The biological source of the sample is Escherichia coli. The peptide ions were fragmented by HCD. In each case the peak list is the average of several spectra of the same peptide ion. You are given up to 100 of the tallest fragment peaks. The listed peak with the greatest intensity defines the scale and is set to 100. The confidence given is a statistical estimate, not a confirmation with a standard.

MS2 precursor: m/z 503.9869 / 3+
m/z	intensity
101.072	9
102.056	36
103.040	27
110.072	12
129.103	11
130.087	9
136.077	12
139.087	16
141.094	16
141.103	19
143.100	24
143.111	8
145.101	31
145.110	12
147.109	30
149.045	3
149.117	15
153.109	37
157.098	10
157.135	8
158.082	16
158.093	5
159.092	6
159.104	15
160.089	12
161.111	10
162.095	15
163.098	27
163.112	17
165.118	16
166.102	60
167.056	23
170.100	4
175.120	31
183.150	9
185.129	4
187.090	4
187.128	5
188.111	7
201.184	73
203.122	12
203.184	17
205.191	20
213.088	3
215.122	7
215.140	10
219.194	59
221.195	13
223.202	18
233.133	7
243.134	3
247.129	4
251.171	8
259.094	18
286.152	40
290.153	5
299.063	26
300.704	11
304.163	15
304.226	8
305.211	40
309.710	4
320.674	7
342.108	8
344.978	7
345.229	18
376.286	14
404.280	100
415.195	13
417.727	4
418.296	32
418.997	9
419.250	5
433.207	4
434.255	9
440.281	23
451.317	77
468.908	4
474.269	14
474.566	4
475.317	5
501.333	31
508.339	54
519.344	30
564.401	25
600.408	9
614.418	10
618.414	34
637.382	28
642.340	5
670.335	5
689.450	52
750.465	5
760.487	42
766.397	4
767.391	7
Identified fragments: imm(E) 102.056, tag ion 305.211, b1 418.296, y1 451.317, b2-H2O 501.333, y2 508.339, b2 519.344, b3-H2O 600.408, b3 618.414, y3 637.382, b4 689.450, y4 750.465, b5 760.487
Candidate: [iTRAQ8plex]-LTVAALEGK[iTRAQ8plex]
Est. probability: 99%
PTMs: an iTRAQ 8-plex tag on the N-terminus and an iTRAQ 8-plex tag on K9; Elemental formula: C54[13C]14H120N16[15N]2O19; Theoretical neutral mass: 1508.9388 Da; Matched intensity: 27%; Protein match: Translocation and assembly module subunit TamB (tamB, P39321); Protein positions: 421-429; Taxon: Escherichia coli; Order not fixed by the main ion series: none